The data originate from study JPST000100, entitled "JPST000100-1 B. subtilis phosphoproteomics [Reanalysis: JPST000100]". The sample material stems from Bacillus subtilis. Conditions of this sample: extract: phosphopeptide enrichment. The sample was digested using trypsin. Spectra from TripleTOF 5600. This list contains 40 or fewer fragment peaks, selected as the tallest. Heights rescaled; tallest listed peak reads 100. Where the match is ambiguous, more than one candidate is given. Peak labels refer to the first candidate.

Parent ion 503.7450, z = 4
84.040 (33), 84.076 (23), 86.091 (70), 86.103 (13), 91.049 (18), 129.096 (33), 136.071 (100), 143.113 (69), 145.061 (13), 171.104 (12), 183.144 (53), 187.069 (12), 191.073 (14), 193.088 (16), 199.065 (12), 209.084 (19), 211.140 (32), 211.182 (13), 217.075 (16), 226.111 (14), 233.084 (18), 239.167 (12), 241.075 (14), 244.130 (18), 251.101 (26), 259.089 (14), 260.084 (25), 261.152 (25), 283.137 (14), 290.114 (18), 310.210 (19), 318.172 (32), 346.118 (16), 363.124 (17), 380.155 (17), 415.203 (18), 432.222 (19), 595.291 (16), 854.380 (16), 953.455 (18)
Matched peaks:
y2 +NK: 261.152
y3 +G: 318.172
y4 +N: 432.222
y5 +Y: 595.291
y8 +SGD: 854.380
y2-NH3: 244.130
Peptide: GILGYSEEPLVSGDYNGNK (good)
Molecular formula: C88H134N22O32
Precursor error: -1.3 ppm
Matched intensity: 13%
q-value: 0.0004
Protein: Glyceraldehyde-3-phosphate dehydrogenase 1 (gapA, P09124)
Residues: 271-289
Neutral mass: 2010.951 Da